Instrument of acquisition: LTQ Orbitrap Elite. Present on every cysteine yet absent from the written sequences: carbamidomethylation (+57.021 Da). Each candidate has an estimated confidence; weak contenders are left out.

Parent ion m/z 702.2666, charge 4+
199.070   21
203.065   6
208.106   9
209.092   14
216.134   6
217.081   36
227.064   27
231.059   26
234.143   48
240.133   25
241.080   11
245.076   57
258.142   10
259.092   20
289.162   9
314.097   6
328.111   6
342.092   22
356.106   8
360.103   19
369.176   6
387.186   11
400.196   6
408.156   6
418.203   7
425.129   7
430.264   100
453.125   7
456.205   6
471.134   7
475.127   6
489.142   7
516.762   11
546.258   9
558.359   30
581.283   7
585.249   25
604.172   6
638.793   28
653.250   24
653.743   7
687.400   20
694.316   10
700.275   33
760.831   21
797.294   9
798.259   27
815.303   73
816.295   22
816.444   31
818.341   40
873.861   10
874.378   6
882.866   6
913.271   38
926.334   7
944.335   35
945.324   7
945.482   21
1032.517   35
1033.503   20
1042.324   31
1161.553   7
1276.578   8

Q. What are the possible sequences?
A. KEES[+79.9663]EDDEEDDEDESEEEKPVSK (confident, 99%)

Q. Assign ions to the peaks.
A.
ion	m/z
y(4)	430.26
b(7)-98	815.30
int. ED	245.08
y(2)	234.14
y(14)(2+)	818.34
b(7)	913.27
int. ES	217.08
y(9)	1032.52
b(8)-98	944.34
b(6)-98	700.28
b(8)	1042.32
y(7)	816.44
y(5)	558.36
y(11)(2+)	638.79
int. ED-18	227.06
b(6)	798.26
int. DD	231.06
b(2)-18	240.13
b(5)-98	585.25
int. EDD-18	342.09
b(7)-98+i	816.30
y(13)(2+)	760.83
y(8)	945.48
int. ES-18	199.07
int. EE	259.09
y(6)	687.40
int. EDD	360.10
b(3)	387.19
y(9)(2+)	516.76
int. EE-18	241.08
y(15)-18(2+)	873.86
y(12)-18(2+)	694.32
b(2)	258.14
y(11)	1276.58
y(10)(2+)	581.28
b(8)-98+i	945.32
int. EDDE	489.14
y(10)	1161.55
b(4)-98	456.21
y(15)(2+)	882.87
int. DD-28	203.07
int. DDED	475.13
b(3)-18	369.18
b(7)-98(2+)	408.16
y(2)-18	216.13

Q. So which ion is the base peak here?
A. m/z 430.264 is labelled y(4), which refers to the last 4 residues (PVSK), charge 1+.